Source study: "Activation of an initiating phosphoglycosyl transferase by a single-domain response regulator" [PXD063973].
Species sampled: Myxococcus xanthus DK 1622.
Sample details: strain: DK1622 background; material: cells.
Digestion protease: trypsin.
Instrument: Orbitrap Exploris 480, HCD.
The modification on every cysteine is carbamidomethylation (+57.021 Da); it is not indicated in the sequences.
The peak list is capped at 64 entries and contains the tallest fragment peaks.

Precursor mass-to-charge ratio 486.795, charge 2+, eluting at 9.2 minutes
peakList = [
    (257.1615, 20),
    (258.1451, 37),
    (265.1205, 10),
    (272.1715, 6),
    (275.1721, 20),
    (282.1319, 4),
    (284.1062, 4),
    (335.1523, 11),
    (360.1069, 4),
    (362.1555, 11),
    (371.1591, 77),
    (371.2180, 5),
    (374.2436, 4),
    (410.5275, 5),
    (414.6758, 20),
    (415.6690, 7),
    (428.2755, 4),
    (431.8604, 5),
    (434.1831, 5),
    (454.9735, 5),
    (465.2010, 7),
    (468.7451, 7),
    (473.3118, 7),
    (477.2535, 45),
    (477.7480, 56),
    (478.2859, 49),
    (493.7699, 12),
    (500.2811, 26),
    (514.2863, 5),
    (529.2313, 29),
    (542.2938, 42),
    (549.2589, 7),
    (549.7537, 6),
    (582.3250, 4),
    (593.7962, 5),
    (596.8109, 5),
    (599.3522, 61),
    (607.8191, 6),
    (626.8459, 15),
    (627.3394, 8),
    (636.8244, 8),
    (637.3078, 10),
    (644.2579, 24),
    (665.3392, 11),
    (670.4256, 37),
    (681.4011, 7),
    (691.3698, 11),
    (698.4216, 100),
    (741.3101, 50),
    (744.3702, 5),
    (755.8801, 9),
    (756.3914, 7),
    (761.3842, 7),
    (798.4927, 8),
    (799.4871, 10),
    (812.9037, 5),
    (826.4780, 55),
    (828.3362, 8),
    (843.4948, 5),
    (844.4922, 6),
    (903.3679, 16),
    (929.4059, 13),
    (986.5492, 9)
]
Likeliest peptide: RITEVVQK
Assignment confidence: very high
PTMs: none; Elemental formula: C42H77N13O13; Monoisotopic mass: 971.5764 Da; Explained intensity: 39%; Protein match: Ribosome-recycling factor (frr, Q1D1I2); Residues: 155-162; Measured neutral mass: 971.575 Da; Order taken from the database: R1-E4
Matched peaks:
m/z 275.1721: y2
m/z 374.2436: y3
m/z 473.3118: y4
m/z 500.2811: b4
m/z 599.3522: b5
m/z 698.4216: b6
m/z 826.4780: b7
m/z 257.1615: y2-H2O
m/z 258.1451: y2-NH3
m/z 582.3250: b5-NH3
m/z 681.4011: b6-NH3
m/z 670.4256: a6
m/z 478.2859: precursor-NH3++